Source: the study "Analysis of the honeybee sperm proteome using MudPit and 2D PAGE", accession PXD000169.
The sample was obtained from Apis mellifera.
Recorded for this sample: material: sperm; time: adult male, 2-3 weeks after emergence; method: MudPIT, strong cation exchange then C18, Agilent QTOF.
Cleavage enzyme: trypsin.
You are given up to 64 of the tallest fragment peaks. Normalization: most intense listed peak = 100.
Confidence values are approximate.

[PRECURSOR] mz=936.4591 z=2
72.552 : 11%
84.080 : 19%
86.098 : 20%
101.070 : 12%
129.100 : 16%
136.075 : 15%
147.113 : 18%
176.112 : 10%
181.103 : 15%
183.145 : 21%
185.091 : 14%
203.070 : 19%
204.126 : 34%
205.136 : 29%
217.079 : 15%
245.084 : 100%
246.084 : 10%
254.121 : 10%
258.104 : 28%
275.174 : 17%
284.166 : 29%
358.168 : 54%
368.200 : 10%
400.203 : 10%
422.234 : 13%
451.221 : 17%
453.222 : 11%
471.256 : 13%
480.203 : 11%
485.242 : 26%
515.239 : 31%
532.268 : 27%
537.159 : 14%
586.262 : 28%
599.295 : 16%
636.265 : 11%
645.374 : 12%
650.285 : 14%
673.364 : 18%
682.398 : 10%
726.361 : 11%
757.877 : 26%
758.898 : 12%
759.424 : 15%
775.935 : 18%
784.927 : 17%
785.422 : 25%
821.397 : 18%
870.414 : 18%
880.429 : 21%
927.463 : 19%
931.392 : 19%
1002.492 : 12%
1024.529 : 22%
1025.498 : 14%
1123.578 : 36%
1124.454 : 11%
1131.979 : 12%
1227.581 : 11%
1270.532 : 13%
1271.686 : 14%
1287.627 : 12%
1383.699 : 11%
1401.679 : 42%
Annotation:
147.113  y1 +K
204.126  y2 +G
275.174  y3 +A
532.268  y5 +QE
645.374  y6 +L
759.424  y7 +N
1024.529  y9 +HQ
1123.578  y10 +V
1401.679  y12 +DY
757.877  y13^2 +I
245.084  b2 +DE
358.168  b3 +I
471.256  b4 +I
586.262  b5 +D
1227.581  b10
129.100  y1-18
515.239  y5-17
870.414  y8-17
1383.699  y12-18
453.222  b4-18
726.361  b12-17^2
217.079  a2
927.463  parent-18^2
400.203  int(YVH)
485.242  int(NLQE)
84.080  imm(K-17)
86.098  imm(L/I)
101.070  imm(Q)
136.075  imm(Y)
246.084  b2 M+1
Assignment: DEIIDYVHQNLQEAGK [very high]
Chemical formula: C81H126N22O29; Monoisotopic mass: 1870.9061 Da; Error: -1.3 ppm; Bonds covered: 12 of 15; From protein: Probable serine/threonine-protein kinase kinX (LOC100577939, A0A7M7L4T7); Taxon: Apis mellifera; Peptide ends: one end was not made by the enzyme; Residues whose order the peaks leave open: D1-E2, H8-Q9, Q12-E13